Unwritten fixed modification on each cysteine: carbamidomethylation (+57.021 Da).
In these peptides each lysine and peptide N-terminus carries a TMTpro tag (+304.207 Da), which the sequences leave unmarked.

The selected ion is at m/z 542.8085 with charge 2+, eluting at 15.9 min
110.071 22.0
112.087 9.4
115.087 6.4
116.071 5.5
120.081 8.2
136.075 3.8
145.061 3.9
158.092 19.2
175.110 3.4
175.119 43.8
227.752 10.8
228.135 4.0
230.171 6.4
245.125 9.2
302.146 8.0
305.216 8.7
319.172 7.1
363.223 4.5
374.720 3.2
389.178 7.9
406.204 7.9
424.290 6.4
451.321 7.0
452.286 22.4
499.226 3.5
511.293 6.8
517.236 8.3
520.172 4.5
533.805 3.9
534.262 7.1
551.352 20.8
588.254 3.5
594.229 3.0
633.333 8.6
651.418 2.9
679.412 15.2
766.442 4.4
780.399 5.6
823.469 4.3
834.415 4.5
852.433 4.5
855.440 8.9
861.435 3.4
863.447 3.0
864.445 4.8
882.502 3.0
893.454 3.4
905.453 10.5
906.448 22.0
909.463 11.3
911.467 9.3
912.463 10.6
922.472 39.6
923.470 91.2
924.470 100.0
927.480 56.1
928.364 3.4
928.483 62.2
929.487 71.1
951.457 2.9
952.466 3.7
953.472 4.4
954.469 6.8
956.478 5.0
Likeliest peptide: FVQSGSR - 98%
Modified residues: only the fixed ones
Formula: C41[13C]7H78N12[15N]2O14
Error: +2.5 ppm
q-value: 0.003
Source protein: Multifunctional procollagen lysine hydroxylase and glycosyltransferase LH3 (PLOD3, O60568)
Position in protein: 129-135
Taxon: Homo sapiens
Measured neutral mass: 1083.602 Da
Order taken from the database: none
Fragment annotation: [(175.119, "y1"), (319.172, "y3"), (406.204, "y4"), (534.262, "y5"), (633.333, "y6"), (452.286, "b1"), (551.352, "b2"), (679.412, "b3"), (766.442, "b4"), (823.469, "b5"), (158.092, "y1-NH3"), (245.125, "y2-NH3"), (302.146, "y3-NH3"), (389.178, "y4-NH3"), (517.236, "y5-NH3"), (424.290, "a1"), (651.418, "a3"), (533.805, "precursor-H2O++"), (112.087, "Imm-R-NH3"), (120.081, "Imm-F"), (305.216, "cleaved tag")]

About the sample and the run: Sample: Homo sapiens. Recorded for this sample: material: cells. enzyme=trypsin. Precursors were fragmented using HCD.